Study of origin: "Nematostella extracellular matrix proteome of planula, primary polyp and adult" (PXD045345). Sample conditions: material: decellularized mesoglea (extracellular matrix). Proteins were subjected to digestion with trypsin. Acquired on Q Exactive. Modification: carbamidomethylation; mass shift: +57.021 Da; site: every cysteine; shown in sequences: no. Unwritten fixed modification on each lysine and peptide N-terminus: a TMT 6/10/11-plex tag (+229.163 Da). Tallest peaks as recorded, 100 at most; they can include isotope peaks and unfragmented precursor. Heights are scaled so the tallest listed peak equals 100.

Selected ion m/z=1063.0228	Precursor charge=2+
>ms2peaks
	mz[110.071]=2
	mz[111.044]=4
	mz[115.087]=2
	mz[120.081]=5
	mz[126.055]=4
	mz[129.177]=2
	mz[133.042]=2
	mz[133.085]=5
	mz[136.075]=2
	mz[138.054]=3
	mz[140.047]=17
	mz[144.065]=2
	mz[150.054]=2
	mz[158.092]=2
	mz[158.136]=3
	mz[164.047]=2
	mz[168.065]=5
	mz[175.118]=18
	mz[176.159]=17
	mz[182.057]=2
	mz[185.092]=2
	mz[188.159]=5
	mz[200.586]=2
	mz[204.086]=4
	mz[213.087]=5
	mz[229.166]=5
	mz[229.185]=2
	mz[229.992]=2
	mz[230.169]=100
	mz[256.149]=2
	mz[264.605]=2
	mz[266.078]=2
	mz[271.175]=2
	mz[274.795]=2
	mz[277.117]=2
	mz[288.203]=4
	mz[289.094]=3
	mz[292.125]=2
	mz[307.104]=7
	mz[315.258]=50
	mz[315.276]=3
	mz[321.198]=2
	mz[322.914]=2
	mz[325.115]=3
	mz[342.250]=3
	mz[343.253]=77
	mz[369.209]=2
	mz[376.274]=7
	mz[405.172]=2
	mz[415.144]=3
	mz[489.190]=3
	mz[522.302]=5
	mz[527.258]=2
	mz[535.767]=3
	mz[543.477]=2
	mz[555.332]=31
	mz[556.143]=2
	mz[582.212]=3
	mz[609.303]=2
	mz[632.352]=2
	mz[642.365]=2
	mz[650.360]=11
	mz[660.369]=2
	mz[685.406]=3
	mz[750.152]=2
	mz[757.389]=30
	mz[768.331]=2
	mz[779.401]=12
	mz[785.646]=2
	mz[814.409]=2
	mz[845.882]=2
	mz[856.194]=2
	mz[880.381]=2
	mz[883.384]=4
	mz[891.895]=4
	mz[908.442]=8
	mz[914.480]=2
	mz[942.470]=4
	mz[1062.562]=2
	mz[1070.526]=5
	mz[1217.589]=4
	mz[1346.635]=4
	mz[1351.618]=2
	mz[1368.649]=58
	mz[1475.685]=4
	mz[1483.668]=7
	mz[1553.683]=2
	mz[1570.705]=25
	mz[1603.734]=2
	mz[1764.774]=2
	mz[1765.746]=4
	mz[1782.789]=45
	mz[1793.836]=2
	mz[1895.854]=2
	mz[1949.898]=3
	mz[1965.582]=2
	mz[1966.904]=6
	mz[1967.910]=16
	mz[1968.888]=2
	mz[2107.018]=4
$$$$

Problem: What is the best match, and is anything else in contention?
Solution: LPDSN[Deamidated]GQQFEEQSFIR
Confidence: 0.99

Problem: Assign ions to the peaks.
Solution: 230.169 cleaved tag, 343.253 b1, 1368.649 y11, 315.258 a1, 1782.789 y15, 555.332 b3, 757.389 b5, 1570.705 y13, 175.118 y1, 779.401 y6, 650.360 y5, 908.442 y7, 1483.668 y12, 522.302 y4, 1070.526 b8, 213.087 int. PD, 120.081 imm. F, 1346.635 b10, 1217.589 b9, 942.470 b7, 1765.746 y15-NH3, 891.895 y15++, 1475.685 b11, 288.203 y2, 883.384 y15-NH3++, 415.144 int. PDSN[Deamidated], 277.117 int. FE, 158.092 y1-NH3, 271.175 y2-NH3, 814.409 b6, 1351.618 y11-NH3, 1603.734 b12, 185.092 int. PD-CO, 1764.774 y15-H2O, 642.365 b4, 1553.683 y13-NH3, 405.172 int. QFE, 914.480 a7, 632.352 y5-H2O

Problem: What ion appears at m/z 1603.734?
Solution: At m/z 1603.734 the ion is b12, which denotes the first 12 residues (LPDSNGQQFEEQ), charge 1+.